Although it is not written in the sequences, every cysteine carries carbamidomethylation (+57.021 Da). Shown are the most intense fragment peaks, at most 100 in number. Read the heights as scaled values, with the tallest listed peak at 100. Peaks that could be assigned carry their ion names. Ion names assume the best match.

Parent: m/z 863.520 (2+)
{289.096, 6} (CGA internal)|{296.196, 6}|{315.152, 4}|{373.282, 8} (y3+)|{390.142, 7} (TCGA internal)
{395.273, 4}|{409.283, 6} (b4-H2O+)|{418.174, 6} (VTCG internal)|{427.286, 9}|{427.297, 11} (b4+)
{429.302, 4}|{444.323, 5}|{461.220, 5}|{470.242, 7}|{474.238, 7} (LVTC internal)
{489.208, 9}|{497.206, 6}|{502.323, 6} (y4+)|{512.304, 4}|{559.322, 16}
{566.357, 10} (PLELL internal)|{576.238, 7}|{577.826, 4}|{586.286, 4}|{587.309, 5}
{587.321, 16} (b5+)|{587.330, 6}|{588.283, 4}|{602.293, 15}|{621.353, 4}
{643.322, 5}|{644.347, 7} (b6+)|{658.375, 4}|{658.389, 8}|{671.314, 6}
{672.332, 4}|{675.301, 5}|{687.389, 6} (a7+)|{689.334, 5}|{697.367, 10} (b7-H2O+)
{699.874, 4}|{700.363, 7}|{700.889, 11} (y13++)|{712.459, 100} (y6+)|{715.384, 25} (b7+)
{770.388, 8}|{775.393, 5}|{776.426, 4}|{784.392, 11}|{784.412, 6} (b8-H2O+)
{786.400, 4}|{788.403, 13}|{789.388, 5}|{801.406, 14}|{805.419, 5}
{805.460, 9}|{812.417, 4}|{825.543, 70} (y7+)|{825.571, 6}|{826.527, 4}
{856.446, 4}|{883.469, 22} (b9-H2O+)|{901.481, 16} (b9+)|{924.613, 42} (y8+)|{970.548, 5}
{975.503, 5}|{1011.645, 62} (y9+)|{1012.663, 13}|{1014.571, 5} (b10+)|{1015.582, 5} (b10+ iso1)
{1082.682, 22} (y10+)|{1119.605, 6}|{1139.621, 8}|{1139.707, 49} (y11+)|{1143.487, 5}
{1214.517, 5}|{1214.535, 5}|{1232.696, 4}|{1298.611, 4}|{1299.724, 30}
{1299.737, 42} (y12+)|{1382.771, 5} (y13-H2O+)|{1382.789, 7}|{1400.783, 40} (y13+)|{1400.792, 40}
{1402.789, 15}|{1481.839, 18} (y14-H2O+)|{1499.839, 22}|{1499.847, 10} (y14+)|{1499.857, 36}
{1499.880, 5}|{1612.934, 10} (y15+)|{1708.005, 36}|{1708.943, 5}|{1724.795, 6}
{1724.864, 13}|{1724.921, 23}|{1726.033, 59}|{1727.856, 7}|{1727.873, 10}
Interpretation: ILVTCGASVLPLELLK
Match confidence: 99%
Elemental formula: C79H140N18O22S; Theoretical neutral mass: 1725.0110 Da; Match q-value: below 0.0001

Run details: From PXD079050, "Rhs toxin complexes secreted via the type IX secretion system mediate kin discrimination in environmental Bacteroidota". Sample species: Chryseobacterium nematophagum. Conditions of this sample: material: culture supernatant (secreted proteins); time: overnight culture; extract: TCA precipitation. Protease: trypsin. MS instrument: timsTOF HT.